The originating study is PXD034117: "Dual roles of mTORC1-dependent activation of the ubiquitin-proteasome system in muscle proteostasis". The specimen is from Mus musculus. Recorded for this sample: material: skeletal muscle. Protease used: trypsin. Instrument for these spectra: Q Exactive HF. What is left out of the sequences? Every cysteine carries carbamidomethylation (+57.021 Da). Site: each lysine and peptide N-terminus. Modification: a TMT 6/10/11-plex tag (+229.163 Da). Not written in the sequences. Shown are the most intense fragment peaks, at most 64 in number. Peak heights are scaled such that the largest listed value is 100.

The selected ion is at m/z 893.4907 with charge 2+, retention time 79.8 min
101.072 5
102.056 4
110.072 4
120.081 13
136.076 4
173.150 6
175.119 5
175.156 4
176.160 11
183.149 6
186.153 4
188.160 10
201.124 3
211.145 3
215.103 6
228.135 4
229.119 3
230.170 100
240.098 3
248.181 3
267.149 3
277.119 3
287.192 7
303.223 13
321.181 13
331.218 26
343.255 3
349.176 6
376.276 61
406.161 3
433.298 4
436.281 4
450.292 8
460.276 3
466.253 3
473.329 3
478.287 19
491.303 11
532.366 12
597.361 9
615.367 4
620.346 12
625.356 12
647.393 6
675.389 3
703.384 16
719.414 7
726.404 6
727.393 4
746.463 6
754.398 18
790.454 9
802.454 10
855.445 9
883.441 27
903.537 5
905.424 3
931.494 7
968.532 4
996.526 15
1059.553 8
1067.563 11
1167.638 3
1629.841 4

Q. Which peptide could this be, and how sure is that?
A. TFFEELAVEDK [99%]

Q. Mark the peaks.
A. 230.170 tag ion, 376.276 y1, 883.441 b5, 331.218 b1, 478.287 b2, 754.398 b4, 996.526 b6, 303.223 a1, 120.081 F immonium, 620.346 y3, 625.356 b3, 491.303 y2, 1067.563 b7, 790.454 y5, 597.361 a3, 855.445 a5, 450.292 a2, 719.414 y4, 726.404 a4, 903.537 y6, 102.056 E immonium, 968.532 a6, 229.119 VE internal, 277.119 FE internal, 406.161 FEE internal, 201.124 VE-CO internal, 460.276 b2-H2O

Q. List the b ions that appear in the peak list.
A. b1, b2, b3, b4, b5, b6 and b7.

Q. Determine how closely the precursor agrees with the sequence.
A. Error +3.7 ppm vs. calculated m/z 893.4874.

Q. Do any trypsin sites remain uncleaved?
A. It has none.

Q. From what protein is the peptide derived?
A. ATP-binding cassette sub-family F member 1 (Abcf1, Q6P542), residues 40 to 50.